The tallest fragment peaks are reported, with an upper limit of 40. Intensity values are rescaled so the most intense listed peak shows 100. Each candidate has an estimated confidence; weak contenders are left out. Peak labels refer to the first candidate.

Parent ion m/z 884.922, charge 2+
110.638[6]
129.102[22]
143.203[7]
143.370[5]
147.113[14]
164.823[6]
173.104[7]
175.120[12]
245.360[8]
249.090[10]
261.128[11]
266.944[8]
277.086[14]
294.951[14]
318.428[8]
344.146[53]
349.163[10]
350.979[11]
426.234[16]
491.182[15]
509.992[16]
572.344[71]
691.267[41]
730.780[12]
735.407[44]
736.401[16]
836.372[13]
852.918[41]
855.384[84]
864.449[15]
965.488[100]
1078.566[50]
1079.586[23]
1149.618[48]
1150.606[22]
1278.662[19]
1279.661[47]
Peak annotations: 129.102 is y1-H2O, 147.113 is y1, 249.090 is internal-M[Oxidation]E-CO, 261.128 is internal-LM[Oxidation], 277.086 is internal-M[Oxidation]E, 344.146 is b3, 426.234 is internal-PEAK, 491.182 is b4, 572.344 is y5, 691.267 is b6, 735.407 is y6, 852.918 is precursor-CH4SO++, 864.449 is y7, 965.488 is y8, 1149.618 is y10, 1278.662 is y11
Best match: DDLM[Oxidation]EALTEYPEAKK
Chance of being right: 0.99
Mods: oxidation on M4
Matched intensity: 58%
Bond coverage: 9 of 14
From protein: Cyclic nucleotide-gated channel alpha-3 (CNGA3, Q16281)
Species: Homo sapiens
Order not shown by the fragments: D1-L3, P11-K14

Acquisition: The biological source of the sample is Homo sapiens. Protease used: trypsin. Precursors were fragmented using HCD.